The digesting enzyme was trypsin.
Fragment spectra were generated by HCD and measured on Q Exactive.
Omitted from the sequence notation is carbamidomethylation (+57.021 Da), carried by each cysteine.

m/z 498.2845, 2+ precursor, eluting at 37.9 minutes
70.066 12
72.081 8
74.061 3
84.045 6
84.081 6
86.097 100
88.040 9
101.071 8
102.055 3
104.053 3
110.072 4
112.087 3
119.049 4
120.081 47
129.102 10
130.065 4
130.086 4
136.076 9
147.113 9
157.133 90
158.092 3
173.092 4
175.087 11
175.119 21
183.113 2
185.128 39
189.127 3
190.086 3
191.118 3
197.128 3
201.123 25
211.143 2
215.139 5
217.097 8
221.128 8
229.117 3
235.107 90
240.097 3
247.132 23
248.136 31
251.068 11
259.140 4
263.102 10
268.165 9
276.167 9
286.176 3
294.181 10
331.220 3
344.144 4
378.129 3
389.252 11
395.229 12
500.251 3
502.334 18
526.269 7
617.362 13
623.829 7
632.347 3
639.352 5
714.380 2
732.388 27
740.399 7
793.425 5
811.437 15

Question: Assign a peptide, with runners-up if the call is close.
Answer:
1) ALATLMTFK (0.99)

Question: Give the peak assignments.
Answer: 86.097 is Imm-L/I, 157.133 is a2, 120.081 is Imm-F, 185.128 is b2, 811.437 is y7, 395.229 is y3, 294.181 is y2, 129.102 is y1-H2O, 268.165 is internal LAT-H2O, 147.113 is y1, 740.399 is y6, 526.269 is y4, 84.081 is Imm-K-NH3, 793.425 is y7-H2O, 215.139 is internal TL, 639.352 is y5, 173.092 is internal AT, 130.086 is y1-NH3, 104.053 is Imm-M, 286.176 is internal LAT, 197.128 is internal TL-H2O, 74.061 is Imm-T

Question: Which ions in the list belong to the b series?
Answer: b2.

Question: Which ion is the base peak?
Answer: The ion observed at m/z 86.097 is Imm-L/I. It represents the immonium ion of leucine or isoleucine.